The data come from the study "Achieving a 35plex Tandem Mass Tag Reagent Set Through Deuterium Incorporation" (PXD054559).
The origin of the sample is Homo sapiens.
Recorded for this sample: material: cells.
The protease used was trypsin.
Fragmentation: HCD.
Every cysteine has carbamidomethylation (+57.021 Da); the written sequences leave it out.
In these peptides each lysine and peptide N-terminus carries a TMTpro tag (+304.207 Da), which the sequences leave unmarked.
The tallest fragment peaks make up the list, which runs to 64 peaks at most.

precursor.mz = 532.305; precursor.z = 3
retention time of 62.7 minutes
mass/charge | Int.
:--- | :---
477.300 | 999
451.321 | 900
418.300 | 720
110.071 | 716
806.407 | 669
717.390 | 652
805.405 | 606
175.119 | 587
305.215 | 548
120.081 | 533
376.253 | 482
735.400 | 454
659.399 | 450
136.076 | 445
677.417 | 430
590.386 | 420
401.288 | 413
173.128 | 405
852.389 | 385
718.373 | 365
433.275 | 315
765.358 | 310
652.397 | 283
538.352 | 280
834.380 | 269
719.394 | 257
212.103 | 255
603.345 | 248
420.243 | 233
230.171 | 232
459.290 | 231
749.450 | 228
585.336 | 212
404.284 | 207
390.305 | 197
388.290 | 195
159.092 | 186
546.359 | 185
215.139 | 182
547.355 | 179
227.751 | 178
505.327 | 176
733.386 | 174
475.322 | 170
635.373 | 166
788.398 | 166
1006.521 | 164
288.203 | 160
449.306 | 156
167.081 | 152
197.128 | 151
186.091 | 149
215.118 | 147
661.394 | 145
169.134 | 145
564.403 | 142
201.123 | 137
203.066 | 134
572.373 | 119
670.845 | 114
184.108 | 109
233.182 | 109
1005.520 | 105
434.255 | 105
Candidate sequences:
1) ATISLSDSDLLR [0.99]
Modifications: only the fixed ones | Molecular formula: C62[13C]7H120N16[15N]2O24 | Calculated monoisotopic mass: 1593.8898 Da | Share of listed intensity explained: 34% | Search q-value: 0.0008 | Organism: Homo sapiens
Labelled peaks: 175.119: y1, 288.203: y2, 401.288: y3, 603.345: y5, 718.373: y6, 805.405: y7, 1005.520: y9, 376.253: b1, 477.300: b2, 590.386: b3, 677.417: b4, 585.336: y5-H2O, 459.290: b2-H2O, 572.373: b3-H2O, 659.399: b4-H2O, 449.306: a2, 305.215: tag ion